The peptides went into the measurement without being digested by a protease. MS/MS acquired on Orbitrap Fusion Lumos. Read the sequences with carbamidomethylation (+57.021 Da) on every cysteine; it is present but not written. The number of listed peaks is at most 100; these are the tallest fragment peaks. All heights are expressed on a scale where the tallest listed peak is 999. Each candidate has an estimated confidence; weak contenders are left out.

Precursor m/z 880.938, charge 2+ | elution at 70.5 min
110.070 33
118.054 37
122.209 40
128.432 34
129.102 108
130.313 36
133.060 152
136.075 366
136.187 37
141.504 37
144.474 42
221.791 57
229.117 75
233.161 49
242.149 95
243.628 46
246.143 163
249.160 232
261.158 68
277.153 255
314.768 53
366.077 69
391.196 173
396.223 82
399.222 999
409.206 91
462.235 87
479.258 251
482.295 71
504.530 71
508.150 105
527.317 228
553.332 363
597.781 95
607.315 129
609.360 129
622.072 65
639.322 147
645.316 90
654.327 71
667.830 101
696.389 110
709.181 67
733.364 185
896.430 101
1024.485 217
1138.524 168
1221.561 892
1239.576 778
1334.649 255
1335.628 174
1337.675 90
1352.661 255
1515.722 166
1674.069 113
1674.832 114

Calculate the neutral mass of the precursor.
It comes to 1759.861 Da, via (m/z − 1.00728) × 2.

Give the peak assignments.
{"1221.561": "b10-H2O", "1239.576": "b10", "136.075": "immonium Y", "1352.661": "b11", "277.153": "b2", "1334.649": "b11-H2O", "249.160": "a2", "1024.485": "b8", "733.364": "b6", "1335.628": "b11-NH3", "391.196": "y3-H2O", "1138.524": "b9", "1515.722": "b12", "246.143": "y2", "133.060": "y1", "896.430": "b7", "667.830": "b11-H2O²⁺", "409.206": "y3", "229.117": "y2-NH3", "110.070": "immonium H"}

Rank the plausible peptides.
YLHTFAYQNTIYLN
Assignment confidence: confident
Not ruled out: none in contention

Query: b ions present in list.
b2, b6, b7, b8, b9, b10, b11 and b12.